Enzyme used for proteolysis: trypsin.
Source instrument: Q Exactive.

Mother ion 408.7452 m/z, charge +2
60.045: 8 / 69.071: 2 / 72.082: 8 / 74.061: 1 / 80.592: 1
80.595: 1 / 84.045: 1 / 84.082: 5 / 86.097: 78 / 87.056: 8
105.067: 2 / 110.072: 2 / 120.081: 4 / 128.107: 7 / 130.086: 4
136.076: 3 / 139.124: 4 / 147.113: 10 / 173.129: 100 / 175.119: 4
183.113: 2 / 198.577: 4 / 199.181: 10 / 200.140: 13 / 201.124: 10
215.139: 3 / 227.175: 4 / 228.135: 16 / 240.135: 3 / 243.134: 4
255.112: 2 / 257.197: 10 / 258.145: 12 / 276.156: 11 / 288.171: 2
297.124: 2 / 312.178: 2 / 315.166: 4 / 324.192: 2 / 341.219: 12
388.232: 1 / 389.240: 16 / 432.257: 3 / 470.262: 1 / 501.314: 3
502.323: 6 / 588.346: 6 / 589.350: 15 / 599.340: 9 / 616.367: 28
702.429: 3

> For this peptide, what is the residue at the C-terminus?
Lysine (K).

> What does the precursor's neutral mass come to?
815.476 Da; that is (m/z − 1.00728) times 2.

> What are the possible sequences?
SINLLEK
Conf.: confident
Runners-up: none found

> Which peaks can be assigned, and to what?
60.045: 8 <a1> / 69.071: 2 <?> / 72.082: 8 <?> / 74.061: 1 <?> / 80.592: 1 <?>
80.595: 1 <?> / 84.045: 1 <imm(E-H2O)> / 84.082: 5 <imm(K-NH3)> / 86.097: 78 <imm(L/I)> / 87.056: 8 <imm(N)>
105.067: 2 <?> / 110.072: 2 <?> / 120.081: 4 <?> / 128.107: 7 <?> / 130.086: 4 <y1-NH3>
136.076: 3 <?> / 139.124: 4 <?> / 147.113: 10 <y1> / 173.129: 100 <a2> / 175.119: 4 <?>
183.113: 2 <b2-H2O> / 198.577: 4 <?> / 199.181: 10 <LL-CO internal> / 200.140: 13 <IN-CO internal> / 201.124: 10 <b2>
215.139: 3 <LE-CO internal> / 227.175: 4 <LL internal> / 228.135: 16 <IN internal> / 240.135: 3 <?> / 243.134: 4 <LE internal>
255.112: 2 <?> / 257.197: 10 <?> / 258.145: 12 <y2-H2O> / 276.156: 11 <y2> / 288.171: 2 <?>
297.124: 2 <?> / 312.178: 2 <?> / 315.166: 4 <b3> / 324.192: 2 <?> / 341.219: 12 <INL internal>
388.232: 1 <?> / 389.240: 16 <y3> / 432.257: 3 <?> / 470.262: 1 <NLLE internal> / 501.314: 3 <?>
502.323: 6 <y4> / 588.346: 6 <?> / 589.350: 15 <?> / 599.340: 9 <y5-NH3> / 616.367: 28 <y5>
702.429: 3 <?>